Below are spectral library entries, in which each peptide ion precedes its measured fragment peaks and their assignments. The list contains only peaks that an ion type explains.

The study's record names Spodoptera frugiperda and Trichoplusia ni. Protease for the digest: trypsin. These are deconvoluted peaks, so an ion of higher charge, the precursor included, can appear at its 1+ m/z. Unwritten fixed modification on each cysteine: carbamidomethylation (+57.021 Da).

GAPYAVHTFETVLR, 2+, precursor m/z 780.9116
110.072 28 imm(H)
120.081 5 imm(F)
129.066 3 b2
136.076 9 imm(Y)
143.118 4 int(AV-CO)
158.092 4 y1-NH3
169.097 2 int(AP)
171.113 2 int(AV)
175.119 22 y1
201.123 2 int(TV)
211.119 2 int(HT-CO)
221.104 3 int(HT-H2O)
226.119 13 b3
233.129 37 int(PY-CO)
235.105 2 int(YA)
237.135 7 int(VH)
239.114 12 int(HT)
261.123 35 int(PY)
271.176 4 y2-NH3
288.203 3 y2
308.172 3 int(AVH)
332.160 54 int(APY)
334.175 2 int(YAV)
361.187 6 a4
387.271 2 y3
389.181 9 b4
409.220 7 int(AVHT)
431.230 8 int(PYAV)
432.225 14 a5
460.218 16 b5
488.318 12 y4
531.293 5 a6
559.284 5 b6
568.291 6 int(PYAVH)
617.362 7 y5
696.345 2 b7
764.430 22 y6
797.391 2 b8
847.469 3 y7-H2O
865.477 48 y7
984.524 36 y8-H2O
1002.537 100 y8
1083.597 9 y9-H2O
1101.604 35 y9
1154.638 4 y10-H2O
1172.644 31 y10
1317.693 3 y11-H2O
1335.705 19 y11
1414.745 8 y12-H2O
1432.758 26 y12
ID confidence: 0.99

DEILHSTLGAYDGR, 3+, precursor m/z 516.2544
110.072 75 imm(H)
129.066 9 int(GA)
136.076 63 imm(Y)
143.118 6 int(LG-CO)
158.092 14 y1-NH3
171.113 7 int(LG)
175.119 49 y1
197.128 13 int(TL-H2O)
199.181 11 int(IL-CO)
207.088 7 int(HS-H2O)
215.139 8 int(TL)
217.082 52 a2
223.156 7 int(LH-CO)
225.098 10 int(HS)
227.175 7 int(IL)
232.140 100 y2
242.150 10 int(LGA)
245.077 38 b2
251.150 23 int(LH)
347.167 37 y3
358.160 10 b3
364.234 10 int(ILH)
510.230 49 y4
538.760 6 y10 2+
581.263 16 y5
608.308 11 b5
638.289 76 y6
677.325 7 b6-H2O
695.341 7 b6
751.369 12 y7
778.372 17 b7-H2O
796.384 5 b7
852.421 12 y8
939.452 24 y9
1058.502 9 y10-H2O
ID confidence: 0.99